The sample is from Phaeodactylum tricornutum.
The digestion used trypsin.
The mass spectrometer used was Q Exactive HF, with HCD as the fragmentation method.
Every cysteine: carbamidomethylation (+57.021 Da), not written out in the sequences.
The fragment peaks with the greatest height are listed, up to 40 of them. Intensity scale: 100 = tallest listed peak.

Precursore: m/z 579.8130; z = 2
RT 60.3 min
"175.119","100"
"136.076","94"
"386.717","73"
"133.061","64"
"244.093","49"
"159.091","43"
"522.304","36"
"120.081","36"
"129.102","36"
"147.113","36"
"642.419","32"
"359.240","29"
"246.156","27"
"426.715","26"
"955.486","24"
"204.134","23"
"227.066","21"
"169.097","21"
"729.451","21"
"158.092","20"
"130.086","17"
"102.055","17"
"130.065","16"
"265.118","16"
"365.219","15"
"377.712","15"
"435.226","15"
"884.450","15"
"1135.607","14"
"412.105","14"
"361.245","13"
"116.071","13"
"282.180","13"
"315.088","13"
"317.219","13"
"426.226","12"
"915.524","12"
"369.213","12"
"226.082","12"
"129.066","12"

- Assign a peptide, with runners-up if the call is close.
  DQWSPALTIK [99%]

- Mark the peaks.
  147.113: y1, 361.245: y3, 642.419: y6, 729.451: y7, 915.524: y8, 244.093: b2, 129.102: y1-H2O, 130.086: y1-NH3, 226.082: b2-H2O, 227.066: b2-NH3, 282.180: internal-PAL, 369.213: internal-SPAL, 159.091: immonium W

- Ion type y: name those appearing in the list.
  y1, y3, y6, y7 and y8.

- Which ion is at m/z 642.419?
  m/z 642.419 corresponds to y6, i.e. the last 6 residues (PALTIK), charge 1+.

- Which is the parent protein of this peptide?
  E2 ubiquitin-conjugating enzyme (PTTT1_LOCUS35696, A0A8J9X5R4), residues 5 to 14.

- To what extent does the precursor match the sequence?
  The error is +2.9 ppm, given a calculated m/z of 579.8113.